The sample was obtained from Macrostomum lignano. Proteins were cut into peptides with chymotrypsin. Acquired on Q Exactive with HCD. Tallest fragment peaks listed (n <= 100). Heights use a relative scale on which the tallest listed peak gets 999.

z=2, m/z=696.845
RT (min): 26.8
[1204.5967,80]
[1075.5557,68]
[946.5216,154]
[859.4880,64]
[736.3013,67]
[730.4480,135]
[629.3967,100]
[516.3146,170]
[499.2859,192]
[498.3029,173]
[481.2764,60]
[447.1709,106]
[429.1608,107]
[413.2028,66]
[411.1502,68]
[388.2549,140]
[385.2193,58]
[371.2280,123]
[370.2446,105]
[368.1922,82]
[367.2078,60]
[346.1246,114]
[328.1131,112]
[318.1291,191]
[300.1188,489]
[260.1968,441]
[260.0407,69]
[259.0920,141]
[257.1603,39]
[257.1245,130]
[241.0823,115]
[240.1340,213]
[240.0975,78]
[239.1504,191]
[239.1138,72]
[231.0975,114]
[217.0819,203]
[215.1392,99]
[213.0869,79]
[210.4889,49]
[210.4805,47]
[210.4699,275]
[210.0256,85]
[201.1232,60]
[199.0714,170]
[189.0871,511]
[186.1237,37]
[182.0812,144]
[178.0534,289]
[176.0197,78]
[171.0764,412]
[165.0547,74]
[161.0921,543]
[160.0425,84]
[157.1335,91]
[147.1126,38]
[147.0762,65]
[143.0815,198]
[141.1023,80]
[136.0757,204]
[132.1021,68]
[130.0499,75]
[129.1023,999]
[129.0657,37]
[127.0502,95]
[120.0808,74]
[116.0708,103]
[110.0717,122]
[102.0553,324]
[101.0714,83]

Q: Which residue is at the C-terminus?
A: That is leucine or isoleucine (L/I).

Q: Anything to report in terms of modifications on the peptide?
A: Negative.

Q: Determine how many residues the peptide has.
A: Its length is 12 residues.

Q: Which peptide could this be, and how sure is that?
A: TSEESETIQQKL (secure)

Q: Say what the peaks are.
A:
ion	m/z
imm(Q)	101.0714
imm(E)	102.0553
y1	132.1021
a2	161.0921
b2-H2O	171.0764
b2	189.0871
y2	260.1968
b3-H2O	300.1188
b3	318.1291
int. SEE-H2O	328.1131
int. SEE	346.1246
y3-H2O	370.2446
y3-NH3	371.2280
int. QQK	385.2193
y3	388.2549
b4-H2O	429.1608
b4	447.1709
y4-H2O	498.3029
y4-NH3	499.2859
y4	516.3146
y5	629.3967
y6	730.4480
y7	859.4880
y8	946.5216
y9	1075.5557
y10	1204.5967

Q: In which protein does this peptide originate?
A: VWFD domain-containing protein (A0A1I8H5S9), residues 1518 to 1529 (other genes whose proteins hold it: 3).

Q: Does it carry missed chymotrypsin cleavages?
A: Missed cleavages: none.

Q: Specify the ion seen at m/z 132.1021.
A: Peak at m/z 132.1021, assigned y1: the last residue (L), charge 1+.